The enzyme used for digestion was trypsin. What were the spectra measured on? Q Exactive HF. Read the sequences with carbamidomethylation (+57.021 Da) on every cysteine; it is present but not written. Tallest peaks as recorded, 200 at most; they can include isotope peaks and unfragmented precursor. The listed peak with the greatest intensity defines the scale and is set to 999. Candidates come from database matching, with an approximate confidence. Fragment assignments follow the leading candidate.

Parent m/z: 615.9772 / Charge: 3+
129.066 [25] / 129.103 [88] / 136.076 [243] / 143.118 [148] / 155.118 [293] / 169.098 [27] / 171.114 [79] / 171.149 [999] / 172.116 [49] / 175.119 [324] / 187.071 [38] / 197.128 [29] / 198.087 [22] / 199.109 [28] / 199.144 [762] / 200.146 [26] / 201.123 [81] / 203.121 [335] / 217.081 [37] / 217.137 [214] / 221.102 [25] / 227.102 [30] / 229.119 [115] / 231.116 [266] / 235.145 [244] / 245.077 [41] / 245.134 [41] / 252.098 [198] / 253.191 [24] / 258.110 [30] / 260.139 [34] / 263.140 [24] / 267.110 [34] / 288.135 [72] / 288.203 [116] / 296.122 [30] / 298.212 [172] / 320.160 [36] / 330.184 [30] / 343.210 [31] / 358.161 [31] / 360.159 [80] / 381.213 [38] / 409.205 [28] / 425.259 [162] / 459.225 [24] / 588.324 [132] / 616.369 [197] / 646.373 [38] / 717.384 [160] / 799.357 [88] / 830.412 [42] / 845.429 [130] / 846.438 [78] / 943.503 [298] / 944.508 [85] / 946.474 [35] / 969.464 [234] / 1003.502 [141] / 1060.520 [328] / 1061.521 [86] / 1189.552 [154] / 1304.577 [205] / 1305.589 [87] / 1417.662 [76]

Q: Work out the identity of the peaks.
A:
y1: 175.119
y2: 288.203
y3: 425.259
y4: 588.324
y6: 845.429
y7: 946.474
y8: 1003.502
y9: 1060.520
y10: 1189.552
y11: 1304.577
y12: 1417.662
b2: 199.144
b3: 298.212
a2: 171.149
int(EG): 187.071
int(LD-CO): 201.123
int(VM-CO): 203.121
int(DE-CO): 217.081
int(ML-CO): 217.137
int(LD): 229.119
int(VM): 231.116
int(DE): 245.077
int(ML): 245.134
int(QE): 258.110
int(VVM): 330.184
int(LDE): 358.161
int(MLD): 360.159
int(VMLD): 459.225
immonium Y: 136.076
b2 iso1: 200.146
y6 iso1: 846.438
y9 iso1: 1061.521
y11 iso1: 1305.589

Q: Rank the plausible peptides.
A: VVVMLDEGGTQEYHLR
Certainty: almost certain
Also possible: n/a

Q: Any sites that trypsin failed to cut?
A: Zero missed sites.

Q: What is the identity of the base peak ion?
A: m/z 171.149: a2, the first 2 residues (VV), charge 1+, minus CO.

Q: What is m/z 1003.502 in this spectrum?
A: Ion y8 is the peak at m/z 1003.502: the last 8 residues (GTQEYHLR), charge 1+.